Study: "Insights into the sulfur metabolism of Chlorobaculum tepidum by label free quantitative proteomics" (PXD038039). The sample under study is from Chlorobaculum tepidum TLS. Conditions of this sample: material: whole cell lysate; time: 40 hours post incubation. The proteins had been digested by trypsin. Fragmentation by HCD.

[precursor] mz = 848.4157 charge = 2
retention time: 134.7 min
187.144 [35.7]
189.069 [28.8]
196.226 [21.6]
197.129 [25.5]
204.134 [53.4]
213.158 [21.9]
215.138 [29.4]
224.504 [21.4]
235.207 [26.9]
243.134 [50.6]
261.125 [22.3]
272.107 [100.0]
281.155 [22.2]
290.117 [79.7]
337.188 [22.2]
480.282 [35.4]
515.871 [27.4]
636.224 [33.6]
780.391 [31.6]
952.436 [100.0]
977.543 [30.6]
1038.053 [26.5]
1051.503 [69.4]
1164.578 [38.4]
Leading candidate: GMTIELVGDANDYIGK
P(correct): 0.99
Mods: none
Precursor mass error: -1.0 ppm
Explained intensity: 73%
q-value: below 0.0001
Taxon: Chlorobaculum tepidum
Measured neutral mass: 1694.817 Da
Order not fixed by the main ion series: G1-M2, I4-E5, G8-D9, A10-D12, Y13-I14, G15-K16
Labelled peaks:
187.144 → internal TI-28
189.069 → b2
197.129 → internal TI-18
204.134 → y2
213.158 → internal LV
215.138 → internal TI
243.134 → internal IE
272.107 → b3-18
290.117 → b3
480.282 → y4
780.391 → y7
952.436 → y9
1051.503 → y10
1164.578 → y11